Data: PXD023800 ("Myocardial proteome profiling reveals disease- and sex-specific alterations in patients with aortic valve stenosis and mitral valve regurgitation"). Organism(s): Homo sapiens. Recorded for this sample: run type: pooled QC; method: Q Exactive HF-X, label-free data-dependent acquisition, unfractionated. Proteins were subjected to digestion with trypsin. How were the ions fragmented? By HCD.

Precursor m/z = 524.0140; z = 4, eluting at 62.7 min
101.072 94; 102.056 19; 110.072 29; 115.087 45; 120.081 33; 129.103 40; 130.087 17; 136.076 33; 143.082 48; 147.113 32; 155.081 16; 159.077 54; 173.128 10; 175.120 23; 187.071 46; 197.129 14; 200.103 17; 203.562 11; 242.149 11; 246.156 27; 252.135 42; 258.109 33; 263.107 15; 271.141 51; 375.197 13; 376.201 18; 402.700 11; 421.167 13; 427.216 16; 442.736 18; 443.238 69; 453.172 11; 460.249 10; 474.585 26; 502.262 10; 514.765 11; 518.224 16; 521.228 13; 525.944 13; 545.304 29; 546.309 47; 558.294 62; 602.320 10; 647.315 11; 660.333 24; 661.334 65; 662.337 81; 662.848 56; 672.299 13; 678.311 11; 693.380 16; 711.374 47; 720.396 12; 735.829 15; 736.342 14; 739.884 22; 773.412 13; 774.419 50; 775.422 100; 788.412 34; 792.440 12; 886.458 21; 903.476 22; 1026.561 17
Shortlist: {"DAAYPPGPPSNPHVTDTTKK": "99%"}
PTMs: none | Elemental formula: C92H141N25O31 | Calculated monoisotopic mass: 2092.0225 Da | Explained intensity: 41% | Cleavages seen: 11 of 19 | Protein: Titin (TTN, Q8WZ42) | Residues: 21595-21614
Peak labels:
101.072 94 [?]; 102.056 19 [?]; 110.072 29 [Imm-H]; 115.087 45 [?]; 120.081 33 [?]; 129.103 40 [y1-H2O]; 130.087 17 [y1-NH3]; 136.076 33 [Imm-Y]; 143.082 48 [?]; 147.113 32 [y1]; 155.081 16 [?]; 159.077 54 [a2]; 173.128 10 [?]; 175.120 23 [?]; 187.071 46 [b2]; 197.129 14 [?]; 200.103 17 [?]; 203.562 11 [?]; 242.149 11 [?]; 246.156 27 [?]; 252.135 42 [internal PPG]; 258.109 33 [b3]; 263.107 15 [?]; 271.141 51 [?]; 375.197 13 [?]; 376.201 18 [?]; 402.700 11 [?]; 421.167 13 [?]; 427.216 16 [?]; 442.736 18 [?]; 443.238 69 [?]; 453.172 11 [?]; 460.249 10 [?]; 474.585 26 [y13(3+)]; 502.262 10 [?]; 514.765 11 [?]; 518.224 16 [b5]; 521.228 13 [?]; 525.944 13 [y15(3+)]; 545.304 29 [?]; 546.309 47 [?]; 558.294 62 [y16(3+)]; 602.320 10 [?]; 647.315 11 [?]; 660.333 24 [?]; 661.334 65 [?]; 662.337 81 [?]; 662.848 56 [y12(2+)]; 672.299 13 [b7]; 678.311 11 [?]; 693.380 16 [y6]; 711.374 47 [y13(2+)]; 720.396 12 [?]; 735.829 15 [?]; 736.342 14 [?]; 739.884 22 [y14(2+)]; 773.412 13 [?]; 774.419 50 [?]; 775.422 100 [y7-NH3]; 788.412 34 [y15(2+)]; 792.440 12 [y7]; 886.458 21 [?]; 903.476 22 [?]; 1026.561 17 [y9]